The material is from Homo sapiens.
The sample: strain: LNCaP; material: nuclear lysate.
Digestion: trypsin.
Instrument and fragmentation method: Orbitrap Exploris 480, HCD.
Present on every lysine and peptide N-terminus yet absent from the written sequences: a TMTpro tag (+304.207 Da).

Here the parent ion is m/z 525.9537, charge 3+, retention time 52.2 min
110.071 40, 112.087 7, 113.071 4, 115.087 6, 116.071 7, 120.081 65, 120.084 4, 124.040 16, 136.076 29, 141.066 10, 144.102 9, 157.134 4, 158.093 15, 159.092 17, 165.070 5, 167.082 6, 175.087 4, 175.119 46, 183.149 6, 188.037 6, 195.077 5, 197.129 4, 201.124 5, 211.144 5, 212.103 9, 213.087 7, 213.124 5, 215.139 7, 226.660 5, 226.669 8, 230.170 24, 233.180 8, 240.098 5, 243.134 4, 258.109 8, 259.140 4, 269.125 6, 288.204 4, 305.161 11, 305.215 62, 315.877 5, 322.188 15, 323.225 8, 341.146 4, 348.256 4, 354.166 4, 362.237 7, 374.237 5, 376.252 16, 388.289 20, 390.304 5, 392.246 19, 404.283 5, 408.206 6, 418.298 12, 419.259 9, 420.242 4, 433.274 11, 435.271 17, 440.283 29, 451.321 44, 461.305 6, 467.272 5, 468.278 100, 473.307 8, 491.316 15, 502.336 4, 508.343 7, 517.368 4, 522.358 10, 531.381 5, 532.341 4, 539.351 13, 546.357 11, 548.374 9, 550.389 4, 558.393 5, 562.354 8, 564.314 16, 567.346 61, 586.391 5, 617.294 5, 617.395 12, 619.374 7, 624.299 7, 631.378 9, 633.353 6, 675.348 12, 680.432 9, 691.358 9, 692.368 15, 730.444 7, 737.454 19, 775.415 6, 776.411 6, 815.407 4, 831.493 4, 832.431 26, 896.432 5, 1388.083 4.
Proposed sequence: YVLGM[Oxidation]QELFR - very strong
Theoretical neutral mass: 1574.8451 Da | Intensity explained: 47% | Bonds covered: 9 of 9 | Protein match: THO complex subunit 3 (THOC3, Q96J01) | Location: 34-43 | Stretches of unproven order: none
Fragment matches:
* 112.087 = R-NH3 immonium
* 120.081 = F immonium
* 136.076 = Y immonium
* 158.093 = y1-NH3
* 175.119 = y1
* 305.161 = y2-NH3
* 305.215 = cleaved tag
* 322.188 = y2
* 435.271 = y3
* 440.283 = a1
* 468.278 = b1
* 539.351 = a2
* 564.314 = y4
* 567.346 = b2
* 675.348 = y5-NH3
* 680.432 = b3
* 692.368 = y5
* 737.454 = b4
* 775.415 = y6-CH4SO
* 832.431 = y7-CH4SO
* 896.432 = y7